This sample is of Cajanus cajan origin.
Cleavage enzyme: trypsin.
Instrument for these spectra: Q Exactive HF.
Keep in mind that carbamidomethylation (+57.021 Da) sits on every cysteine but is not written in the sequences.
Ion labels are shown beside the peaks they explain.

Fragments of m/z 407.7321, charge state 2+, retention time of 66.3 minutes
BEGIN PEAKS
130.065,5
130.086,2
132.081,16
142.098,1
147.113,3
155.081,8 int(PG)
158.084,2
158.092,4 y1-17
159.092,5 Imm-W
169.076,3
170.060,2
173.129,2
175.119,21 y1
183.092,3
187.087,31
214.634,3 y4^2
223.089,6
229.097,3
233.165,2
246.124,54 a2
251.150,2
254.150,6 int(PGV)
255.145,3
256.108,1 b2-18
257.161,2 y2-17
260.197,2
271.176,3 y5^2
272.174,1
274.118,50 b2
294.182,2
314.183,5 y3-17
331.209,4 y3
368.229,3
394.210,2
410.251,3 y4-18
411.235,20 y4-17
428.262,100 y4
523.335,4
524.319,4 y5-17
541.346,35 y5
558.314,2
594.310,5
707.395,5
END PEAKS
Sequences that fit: {"SWIPGVR": "99%"}
Elemental formula: C38H59N11O9 | Monoisotopic mass: 813.4497 Da | Backbone bonds with an ion: 4 of 6